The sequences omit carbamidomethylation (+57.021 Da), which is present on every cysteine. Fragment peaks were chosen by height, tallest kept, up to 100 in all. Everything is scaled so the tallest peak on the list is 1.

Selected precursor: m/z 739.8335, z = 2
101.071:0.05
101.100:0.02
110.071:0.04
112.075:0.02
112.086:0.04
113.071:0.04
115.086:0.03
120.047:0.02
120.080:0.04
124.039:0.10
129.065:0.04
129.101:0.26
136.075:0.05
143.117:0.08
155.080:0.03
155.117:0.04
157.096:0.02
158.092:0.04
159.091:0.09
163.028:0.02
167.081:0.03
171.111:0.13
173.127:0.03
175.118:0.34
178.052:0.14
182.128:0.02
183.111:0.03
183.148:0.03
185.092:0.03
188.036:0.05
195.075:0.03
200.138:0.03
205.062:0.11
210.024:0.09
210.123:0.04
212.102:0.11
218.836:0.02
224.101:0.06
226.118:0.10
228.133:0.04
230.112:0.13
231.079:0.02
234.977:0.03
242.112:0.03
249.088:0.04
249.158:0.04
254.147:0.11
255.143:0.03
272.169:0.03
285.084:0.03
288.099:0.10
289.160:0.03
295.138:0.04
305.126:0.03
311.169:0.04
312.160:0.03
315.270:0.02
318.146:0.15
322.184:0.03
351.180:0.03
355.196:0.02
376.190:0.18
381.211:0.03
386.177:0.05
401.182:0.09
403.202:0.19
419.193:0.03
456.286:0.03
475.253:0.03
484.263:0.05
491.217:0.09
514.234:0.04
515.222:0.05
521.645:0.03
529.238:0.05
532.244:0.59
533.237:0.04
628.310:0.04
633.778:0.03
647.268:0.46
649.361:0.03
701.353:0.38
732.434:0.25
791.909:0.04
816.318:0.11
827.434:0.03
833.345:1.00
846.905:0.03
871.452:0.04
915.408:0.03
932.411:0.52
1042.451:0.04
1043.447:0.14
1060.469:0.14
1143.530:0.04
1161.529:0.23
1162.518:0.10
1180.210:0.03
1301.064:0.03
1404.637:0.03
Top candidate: LGM(ox)TQVWDENNR
Conf.: very high
Modified residues: oxidation on M3
Chemical formula: C61H95N19O22S
Share of listed intensity explained: 60%
Backbone bonds with an ion: 10 of 11
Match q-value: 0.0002
Precursor neutral mass: 1477.652 Da
Order not fixed by the main ion series: L1-G2
Interpreted peaks:
imm Q: 101.071
imm R-NH3: 112.086
a2: 143.117
y1-NH3: 158.092
imm W: 159.091
b2: 171.111
y1: 175.118
internal QV-CO: 200.138
internal GM(ox): 205.062
internal TQ-H2O: 212.102
internal QV: 228.133
internal TQ: 230.112
internal M(ox)T-H2O: 231.079
internal M(ox)T: 249.088
b3-CH4SO: 254.147
y2: 289.160
b3: 318.146
b4-CH4SO: 355.196
y3-NH3: 386.177
b4-H2O: 401.182
y3: 403.202
b4: 419.193
y4-H2O: 514.234
y4-NH3: 515.222
b5-H2O: 529.238
y4: 532.244
b6-H2O: 628.310
y5: 647.268
y6-NH3: 816.318
y6: 833.345
y7: 932.411
y8-NH3: 1043.447
y8: 1060.469
y9: 1161.529

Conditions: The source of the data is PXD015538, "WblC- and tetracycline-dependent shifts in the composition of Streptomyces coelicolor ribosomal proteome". The sample analysed here came from Streptomyces coelicolor A3(2). Sample conditions: strain: A3(2); material: 70S ribosome fraction; genotype: wild type; treatment: untreated. Protein digestion was performed with trypsin. Mass spectrometer Q Exactive, fragmentation HCD.